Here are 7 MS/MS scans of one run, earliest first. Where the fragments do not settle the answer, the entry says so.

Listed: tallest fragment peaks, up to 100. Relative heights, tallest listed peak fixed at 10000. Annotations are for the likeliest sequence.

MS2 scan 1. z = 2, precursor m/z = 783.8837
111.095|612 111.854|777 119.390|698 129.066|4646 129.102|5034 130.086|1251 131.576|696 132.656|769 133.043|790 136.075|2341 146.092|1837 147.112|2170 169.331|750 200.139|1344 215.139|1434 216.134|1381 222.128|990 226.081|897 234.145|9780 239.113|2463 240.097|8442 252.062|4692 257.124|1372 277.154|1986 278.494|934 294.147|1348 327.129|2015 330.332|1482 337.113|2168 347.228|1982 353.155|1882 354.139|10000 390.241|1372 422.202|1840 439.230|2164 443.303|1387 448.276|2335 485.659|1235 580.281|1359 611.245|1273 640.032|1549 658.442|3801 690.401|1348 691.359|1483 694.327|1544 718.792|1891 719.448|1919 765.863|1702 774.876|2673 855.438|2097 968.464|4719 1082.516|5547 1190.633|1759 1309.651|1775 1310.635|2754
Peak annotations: none made
Plausible peptides: unidentified

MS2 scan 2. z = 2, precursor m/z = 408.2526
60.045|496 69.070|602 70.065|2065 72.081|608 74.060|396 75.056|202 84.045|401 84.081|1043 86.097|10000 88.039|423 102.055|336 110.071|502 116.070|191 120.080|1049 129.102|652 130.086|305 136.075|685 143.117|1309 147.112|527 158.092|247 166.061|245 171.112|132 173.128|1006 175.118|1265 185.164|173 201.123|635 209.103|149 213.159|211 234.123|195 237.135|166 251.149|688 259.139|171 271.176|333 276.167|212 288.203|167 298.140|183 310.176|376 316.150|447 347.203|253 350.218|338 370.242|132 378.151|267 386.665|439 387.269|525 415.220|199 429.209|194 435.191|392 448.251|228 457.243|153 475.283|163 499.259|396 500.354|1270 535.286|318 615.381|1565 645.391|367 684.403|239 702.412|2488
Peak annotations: [(175.12, "y1"), (288.20, "y2"), (387.27, "y3"), (500.35, "y4"), (615.38, "y5"), (702.41, "y6"), (201.12, "b2"), (316.15, "b3"), (158.09, "y1-NH3"), (271.18, "y2-NH3"), (370.24, "y3-NH3"), (684.40, "y6-H2O"), (298.14, "b3-H2O"), (173.13, "a2"), (185.16, "int(IV-CO)"), (213.16, "int(IV)"), (415.22, "int(SDIV)"), (60.05, "imm S"), (72.08, "imm V"), (86.10, "imm L/I"), (88.04, "imm D")]
Plausible peptides: {"ISDIVLR": 0.95}

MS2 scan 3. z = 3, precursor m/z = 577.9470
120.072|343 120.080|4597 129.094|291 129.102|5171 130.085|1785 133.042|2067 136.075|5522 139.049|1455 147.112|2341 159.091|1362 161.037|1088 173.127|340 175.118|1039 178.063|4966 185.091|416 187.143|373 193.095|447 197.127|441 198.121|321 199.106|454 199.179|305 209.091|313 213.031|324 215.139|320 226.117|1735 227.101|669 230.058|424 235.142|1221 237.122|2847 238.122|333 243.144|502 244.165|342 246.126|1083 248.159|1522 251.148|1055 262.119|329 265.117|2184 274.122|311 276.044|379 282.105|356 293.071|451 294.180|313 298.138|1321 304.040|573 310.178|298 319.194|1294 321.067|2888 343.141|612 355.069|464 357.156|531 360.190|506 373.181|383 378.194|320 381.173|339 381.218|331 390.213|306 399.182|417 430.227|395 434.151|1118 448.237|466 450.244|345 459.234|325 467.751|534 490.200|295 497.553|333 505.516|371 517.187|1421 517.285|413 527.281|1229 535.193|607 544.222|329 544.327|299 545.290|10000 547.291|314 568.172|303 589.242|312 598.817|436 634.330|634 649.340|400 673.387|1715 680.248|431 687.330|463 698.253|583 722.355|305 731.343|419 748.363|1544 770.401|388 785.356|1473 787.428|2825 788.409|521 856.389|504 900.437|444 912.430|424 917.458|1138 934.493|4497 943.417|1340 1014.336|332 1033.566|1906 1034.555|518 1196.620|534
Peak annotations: none made
Plausible peptides: not identified

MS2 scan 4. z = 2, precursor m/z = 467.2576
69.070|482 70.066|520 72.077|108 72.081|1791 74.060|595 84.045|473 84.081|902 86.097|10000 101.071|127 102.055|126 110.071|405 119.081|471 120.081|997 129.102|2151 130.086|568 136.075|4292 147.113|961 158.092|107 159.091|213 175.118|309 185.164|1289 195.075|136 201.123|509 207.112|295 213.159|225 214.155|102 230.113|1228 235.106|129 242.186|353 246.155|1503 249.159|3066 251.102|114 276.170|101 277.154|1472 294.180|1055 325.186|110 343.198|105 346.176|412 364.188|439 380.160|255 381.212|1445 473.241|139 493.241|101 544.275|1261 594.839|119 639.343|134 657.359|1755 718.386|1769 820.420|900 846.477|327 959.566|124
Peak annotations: [(147.11, "y1"), (294.18, "y2"), (381.21, "y3"), (544.28, "y4"), (657.36, "y5"), (820.42, "y6"), (277.15, "b2"), (129.10, "y1-H2O"), (130.09, "y1-NH3"), (276.17, "y2-H2O"), (364.19, "y3-NH3"), (639.34, "y5-H2O"), (249.16, "a2"), (207.11, "int(SF-CO)"), (235.11, "int(SF)"), (251.10, "int(YS)"), (84.08, "imm K-NH3"), (86.10, "imm L/I"), (120.08, "imm F"), (136.08, "imm Y")]
Plausible peptides: {"IYLYSFK": 0.98}

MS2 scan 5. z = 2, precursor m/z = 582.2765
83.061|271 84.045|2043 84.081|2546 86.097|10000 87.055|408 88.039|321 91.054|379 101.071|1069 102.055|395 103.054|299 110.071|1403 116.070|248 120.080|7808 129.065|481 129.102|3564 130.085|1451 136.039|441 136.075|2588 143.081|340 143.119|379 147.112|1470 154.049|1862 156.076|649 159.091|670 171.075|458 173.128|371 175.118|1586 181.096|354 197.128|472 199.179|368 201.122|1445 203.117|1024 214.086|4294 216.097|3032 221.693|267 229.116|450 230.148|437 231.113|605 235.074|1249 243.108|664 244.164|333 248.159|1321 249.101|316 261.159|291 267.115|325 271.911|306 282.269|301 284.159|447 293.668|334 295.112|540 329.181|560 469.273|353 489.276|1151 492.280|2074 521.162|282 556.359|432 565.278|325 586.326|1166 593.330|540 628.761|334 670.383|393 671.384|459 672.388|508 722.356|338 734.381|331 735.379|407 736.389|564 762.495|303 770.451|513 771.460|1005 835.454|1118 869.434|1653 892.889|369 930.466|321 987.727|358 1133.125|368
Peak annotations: [(147.11, "y1"), (248.16, "y2"), (492.28, "y4"), (593.33, "y5"), (869.43, "y7"), (295.11, "b2"), (129.10, "y1-H2O"), (130.09, "y1-NH3"), (230.15, "y2-H2O"), (231.11, "b2-CH4SO"), (267.12, "a2"), (84.05, "imm E-H2O"), (84.08, "imm K-NH3"), (102.06, "imm E"), (120.08, "imm F")]
Plausible peptides: {"FM[+15.9949]FETPFTK": 0.70}

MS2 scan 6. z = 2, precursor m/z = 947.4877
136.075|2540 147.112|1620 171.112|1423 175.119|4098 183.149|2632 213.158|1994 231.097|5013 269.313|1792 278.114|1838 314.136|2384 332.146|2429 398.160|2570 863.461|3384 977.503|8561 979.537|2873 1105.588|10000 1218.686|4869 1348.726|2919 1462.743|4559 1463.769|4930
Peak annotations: none made
Plausible peptides: unknown

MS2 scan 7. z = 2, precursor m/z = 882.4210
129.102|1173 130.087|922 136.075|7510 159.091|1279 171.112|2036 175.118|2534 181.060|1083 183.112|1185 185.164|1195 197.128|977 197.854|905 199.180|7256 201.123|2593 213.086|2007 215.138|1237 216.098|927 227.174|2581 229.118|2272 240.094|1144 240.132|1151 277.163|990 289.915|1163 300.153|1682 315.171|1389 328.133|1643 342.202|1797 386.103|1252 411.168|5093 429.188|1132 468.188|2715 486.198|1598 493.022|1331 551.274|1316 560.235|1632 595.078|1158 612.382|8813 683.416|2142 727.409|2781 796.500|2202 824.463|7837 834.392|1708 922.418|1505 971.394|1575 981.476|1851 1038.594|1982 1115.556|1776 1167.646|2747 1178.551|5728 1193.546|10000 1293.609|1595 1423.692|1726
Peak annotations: none made
Plausible peptides: no reliable match

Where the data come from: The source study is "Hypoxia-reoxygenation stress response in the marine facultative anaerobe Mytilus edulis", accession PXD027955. Derived from Mytilus edulis. Proteolytic enzyme: trypsin. Instrument used: Q Exactive.